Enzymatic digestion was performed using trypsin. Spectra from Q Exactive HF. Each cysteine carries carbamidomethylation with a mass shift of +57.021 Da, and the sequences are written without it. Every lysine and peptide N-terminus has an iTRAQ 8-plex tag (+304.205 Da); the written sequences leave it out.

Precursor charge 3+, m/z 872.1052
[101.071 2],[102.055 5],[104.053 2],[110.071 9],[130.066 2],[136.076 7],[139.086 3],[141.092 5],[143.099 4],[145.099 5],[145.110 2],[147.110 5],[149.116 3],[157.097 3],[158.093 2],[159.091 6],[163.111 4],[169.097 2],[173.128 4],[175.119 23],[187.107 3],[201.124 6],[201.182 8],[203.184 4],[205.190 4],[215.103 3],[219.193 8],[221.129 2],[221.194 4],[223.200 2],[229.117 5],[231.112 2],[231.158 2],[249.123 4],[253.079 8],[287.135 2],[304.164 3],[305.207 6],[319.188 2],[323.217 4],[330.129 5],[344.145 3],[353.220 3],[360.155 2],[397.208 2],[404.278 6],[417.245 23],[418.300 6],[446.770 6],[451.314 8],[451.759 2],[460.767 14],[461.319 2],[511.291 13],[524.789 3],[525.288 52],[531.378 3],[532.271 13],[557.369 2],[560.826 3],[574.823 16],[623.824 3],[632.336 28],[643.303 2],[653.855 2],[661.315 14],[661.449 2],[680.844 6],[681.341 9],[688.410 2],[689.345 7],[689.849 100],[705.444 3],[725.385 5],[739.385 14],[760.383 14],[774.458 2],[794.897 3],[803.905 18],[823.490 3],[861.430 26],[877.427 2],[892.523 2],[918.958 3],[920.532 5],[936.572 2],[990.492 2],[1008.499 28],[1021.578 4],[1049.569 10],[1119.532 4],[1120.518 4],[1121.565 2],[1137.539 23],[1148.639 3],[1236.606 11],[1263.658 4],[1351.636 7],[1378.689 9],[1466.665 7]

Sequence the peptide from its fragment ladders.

Converting the precursor at m/z 872.1052 (3+) to neutral mass gives 2613.294 Da.

From the C-terminus, the y series, with water plus one proton (19.018) as its origin:
y1 175.119: +156.101 = R
y2 304.164: +129.045 = E
y3 417.245: +113.081 = L/I
y4 532.271: +115.026 = D
y5 661.315: +129.044 = E
y6 760.383: +99.068 = V
y7 861.430: +101.047 = T
y8 1008.499: +147.069 = F
y9 1137.539: +129.040 = E
y10 1236.606: +99.067 = V
y11 1351.636: +115.030 = D
y12 1466.665: +115.029 = D
How far from the last y ion to MH+? 1147.64 = a gap that this step does not resolve

b series | from N-terminus | start H+ (1.007):
b 705.444: +704.437 = a gap that this step does not resolve
b 920.532: +215.088 = a mass that would fit N + T, or Q + S
b 1049.569: +129.037 = E
b 1148.639: +99.070 = V
b 1263.658: +115.019 = D
b 1378.689: +115.031 = D

What the steps support is [704.437 Da][215.088 Da]EVDDVEFTVEDLER; they leave the rest open. Mass does not tell L from I, so L stands for either.

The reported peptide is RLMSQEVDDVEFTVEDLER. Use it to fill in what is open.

704.437 = (itraq8)-RLM (calculated 704.431)
215.088 = SQ (calculated 215.091)
Calculated mass 2613.290 Da; observed 2613.294 Da.

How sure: secure, 99%
Marked peaks:
mz,ion
101.071,Imm-Q
102.055,Imm-E
104.053,Imm-M
158.093,y1-NH3
173.128,internal TV-CO
175.119,y1
187.107,internal VD-CO
201.124,internal TV
215.103,internal VD
221.129,internal FT-CO
229.117,internal EV
231.112,internal FT-H2O
231.158,b1²⁺
249.123,internal FT
287.135,y2-NH3
304.164,y2
330.129,internal VDD
344.145,internal EVD
353.220,b3²⁺
417.245,y3
451.759,b5-H2O²⁺
460.767,b5²⁺
525.288,b6²⁺
532.271,y4
557.369,b2-NH3
574.823,b7²⁺
623.824,b8-NH3²⁺
632.336,b8²⁺
643.303,y5-H2O
661.315,y5
680.844,b9-H2O²⁺
681.341,b9-NH3²⁺
688.410,b3-NH3
689.849,b9²⁺
705.444,b3
739.385,b10²⁺
760.383,y6
774.458,b4-H2O
794.897,b11-H2O²⁺
803.905,b11²⁺
861.430,y7
918.958,b13-H2O²⁺
920.532,b5
990.492,y8-H2O
1008.499,y8
1021.578,a6
1049.569,b6
1119.532,y9-H2O
1120.518,y9-NH3
1137.539,y9
1148.639,b7
1236.606,y10
1263.658,b8
1351.636,y11
1378.689,b9
1466.665,y12